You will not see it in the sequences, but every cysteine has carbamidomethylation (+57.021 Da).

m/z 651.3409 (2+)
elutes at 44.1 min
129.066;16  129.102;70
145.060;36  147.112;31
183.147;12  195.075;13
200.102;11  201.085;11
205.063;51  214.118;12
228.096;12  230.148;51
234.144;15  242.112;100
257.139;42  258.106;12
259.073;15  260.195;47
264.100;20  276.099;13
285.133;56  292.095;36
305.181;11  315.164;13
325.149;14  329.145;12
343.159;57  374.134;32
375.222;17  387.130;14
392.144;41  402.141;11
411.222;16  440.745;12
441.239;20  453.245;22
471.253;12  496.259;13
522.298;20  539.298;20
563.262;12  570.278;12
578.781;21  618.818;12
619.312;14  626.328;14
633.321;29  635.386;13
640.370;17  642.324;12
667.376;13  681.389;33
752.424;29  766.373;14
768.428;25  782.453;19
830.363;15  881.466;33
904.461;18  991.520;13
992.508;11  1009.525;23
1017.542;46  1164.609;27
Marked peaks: 147.112: y1 +K | 234.144: y2 +S | 305.181: y3 +A | 563.262: y5 +EE | 904.461: y8 +DLI | 1017.542: y9 +I | 1164.609: y10 +F | 285.133: b2 +HF | 626.328: b5 +IDL | 129.102: y1-H2O | 257.139: a2
Possible sequences:
- HFIDLIEEASK (confidence 99%)
Molecular formula: C59H92N14O19
Calculated monoisotopic mass: 1300.6663 Da
Precursor mass error: +0.7 ppm
Bonds covered: 8 of 10
From protein: NUP160 middle TPR domain-containing protein (npp-6, Q8T8M4)
Neutral mass: 1300.667 Da
Order not fixed by the main ion series: D4-L5

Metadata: Sample organism: Caenorhabditis elegans. Experimental condition: material: embryos; treatment: heat stress (26 °C); extract: GFP-Trap immunoprecipitation. The peptides come from proteins digested with trypsin. Measured on Orbitrap Exploris 480 (HCD).